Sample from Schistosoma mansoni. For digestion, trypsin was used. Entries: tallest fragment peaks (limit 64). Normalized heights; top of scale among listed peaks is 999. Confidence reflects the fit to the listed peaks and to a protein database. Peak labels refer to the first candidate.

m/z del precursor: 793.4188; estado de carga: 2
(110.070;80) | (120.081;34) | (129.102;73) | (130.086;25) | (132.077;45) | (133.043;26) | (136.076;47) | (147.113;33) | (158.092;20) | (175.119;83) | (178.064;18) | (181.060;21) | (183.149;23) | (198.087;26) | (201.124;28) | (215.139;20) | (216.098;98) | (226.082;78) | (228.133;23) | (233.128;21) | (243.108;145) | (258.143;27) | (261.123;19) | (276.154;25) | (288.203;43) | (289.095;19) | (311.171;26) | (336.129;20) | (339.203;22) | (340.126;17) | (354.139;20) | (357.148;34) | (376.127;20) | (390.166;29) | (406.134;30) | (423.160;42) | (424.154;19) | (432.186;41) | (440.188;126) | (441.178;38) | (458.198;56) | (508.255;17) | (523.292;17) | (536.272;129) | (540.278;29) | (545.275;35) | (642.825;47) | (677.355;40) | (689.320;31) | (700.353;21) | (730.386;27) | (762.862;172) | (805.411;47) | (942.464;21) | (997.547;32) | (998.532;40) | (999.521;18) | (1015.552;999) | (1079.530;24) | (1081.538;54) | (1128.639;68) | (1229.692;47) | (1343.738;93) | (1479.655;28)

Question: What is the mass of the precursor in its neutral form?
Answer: 1584.823 Da; that is (m/z − 1.00728) times 2.

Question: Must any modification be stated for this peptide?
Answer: Negative.

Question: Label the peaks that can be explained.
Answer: y1 +R at 175.119, y6 at 677.355, y7 +Q at 805.411, y9 +PI at 1015.552, y10 +I at 1128.639, y11 +T at 1229.692, y12 +N at 1343.738, b2 +NQ at 243.108, b3 +N at 357.148, b4 +T at 458.198, y1-NH3 at 158.092, y9-H2O at 997.547, y9-NH3 at 998.532, b2-NH3 at 226.082, b3-NH3 at 340.126, b4-H2O at 440.188, b4-NH3 at 441.178, int. NT-H2O at 198.087, int. TI at 215.139, int. NT at 216.098, int. NI at 228.133, int. PIQ at 339.203, int. PIQSN at 540.278

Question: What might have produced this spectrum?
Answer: NQNTIPIQSNITSR
Match confidence: firm

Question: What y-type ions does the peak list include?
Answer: y1, y6, y7, y9, y10, y11 and y12.

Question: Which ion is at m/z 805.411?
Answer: Ion: y7. m/z: 805.411. Corresponds to the last 7 residues (QSNITSR), charge 1+.

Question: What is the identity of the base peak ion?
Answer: Ion y9 is the peak at m/z 1015.552: the last 9 residues (PIQSNITSR), charge 1+.